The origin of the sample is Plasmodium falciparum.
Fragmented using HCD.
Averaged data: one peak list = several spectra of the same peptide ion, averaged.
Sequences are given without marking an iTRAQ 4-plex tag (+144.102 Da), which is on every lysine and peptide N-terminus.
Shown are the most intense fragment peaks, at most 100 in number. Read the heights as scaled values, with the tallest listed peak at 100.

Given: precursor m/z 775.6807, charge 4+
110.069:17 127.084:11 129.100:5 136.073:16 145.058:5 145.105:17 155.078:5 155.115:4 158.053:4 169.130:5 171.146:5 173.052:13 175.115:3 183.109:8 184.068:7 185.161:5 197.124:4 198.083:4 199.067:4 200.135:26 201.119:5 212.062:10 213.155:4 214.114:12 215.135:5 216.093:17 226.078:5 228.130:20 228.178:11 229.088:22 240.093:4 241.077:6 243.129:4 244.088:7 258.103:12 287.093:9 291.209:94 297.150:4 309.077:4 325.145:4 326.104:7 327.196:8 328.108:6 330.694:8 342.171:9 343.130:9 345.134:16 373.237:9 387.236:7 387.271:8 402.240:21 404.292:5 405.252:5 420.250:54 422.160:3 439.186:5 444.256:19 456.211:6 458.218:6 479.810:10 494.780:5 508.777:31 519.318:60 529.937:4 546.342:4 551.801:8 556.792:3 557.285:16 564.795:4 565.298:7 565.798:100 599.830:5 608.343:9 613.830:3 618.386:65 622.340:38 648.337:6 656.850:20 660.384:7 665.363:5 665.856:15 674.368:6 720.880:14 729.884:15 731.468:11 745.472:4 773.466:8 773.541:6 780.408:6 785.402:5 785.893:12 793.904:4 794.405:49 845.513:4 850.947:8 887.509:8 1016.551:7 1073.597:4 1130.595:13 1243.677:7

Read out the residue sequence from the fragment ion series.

With m/z 775.6807 and charge 4+, the precursor has a neutral mass of 3098.694 Da.

From the C-terminus, the y series, with water plus one proton (19.018) as its origin:
y1 291.209: +272.191 = K(+144.10)
y2 420.250: +129.041 = E
y3 519.318: +99.068 = V
y4 618.386: +99.068 = V
y5 731.468: +113.082 = L/I
y6 845.513: +114.045 = N
y8 1073.597: +228.084 = a gap that could be M + P, or N + N
Step from the last y ion to MH+: 2026.10 = a gap that this step does not resolve

b fragments, read from the N-terminus, starting with one proton (1.007):
b2 546.342: +545.335 = a gap that could be E + K(+144.10), after taking off the terminal +144.10
b3 660.384: +114.042 = N
b4 773.466: +113.082 = L/I
b5 887.509: +114.043 = N
b6 1016.551: +129.042 = E
b7 1130.595: +114.044 = N
b8 1243.677: +113.082 = L/I

Between the cleavages of b 1243.677 and y 1073.597, by the precursor mass: 783.43 = a gap that this step does not resolve

These steps get as far as [545.335]NLNENL[783.43][228.084]NLVVEK, leaving the gaps open. Mass does not tell L from I, so L stands for either.

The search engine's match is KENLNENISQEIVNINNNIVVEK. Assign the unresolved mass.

[+144.1021]-K[+144.1021]E accounts for the 545.335 gap (calc. 545.342).
SQEIVNI accounts for the 783.43 gap (calc. 783.413).
NN accounts for the 228.084 gap (calc. 228.086).
The whole peptide comes to 3098.694 Da, against 3098.694 measured.

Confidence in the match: firm
Annotated peaks:
565.798,b7 2+
291.209,y1
618.386,y4
519.318,y3
420.250,y2
794.405,b11 2+
622.340,b8 2+
508.777,b6 2+
200.135,int. NL-CO
229.088,int. NN
402.240,y2-H2O
228.130,int. NL
656.850,b9-H2O 2+
444.256,b5 2+
145.105,whole tag
216.093,int. SQ
345.134,int. SQE
557.285,b7-NH3 2+
665.856,b9 2+
729.884,b10 2+
720.880,b10-H2O 2+
1130.595,b7
785.893,b11-NH3 2+
214.114,int. VN
258.103,int. QE
731.468,y5
342.171,int. NLN
343.130,int. NNN
850.947,b12 2+
330.694,b3 2+
183.109,int. IS-H2O
887.509,b5
327.196,int. IVN
773.466,b4
660.384,b3
244.088,int. EN
1243.677,b8
387.236,b4 2+
1016.551,b6
456.211,int. NINN
458.218,int. ISQE
226.078,int. EN-H2O
185.161,int. IV-CO
215.135,int. EI-CO
785.402,b11-H2O 2+
201.119,int. IS
845.513,y6
546.342,b2
213.155,int. IV
1073.597,y8
198.083,int. SQ-H2O
745.472,a4
243.129,int. EI
240.093,int. QE-H2O
613.830,b8-NH3 2+
556.792,b7-H2O 2+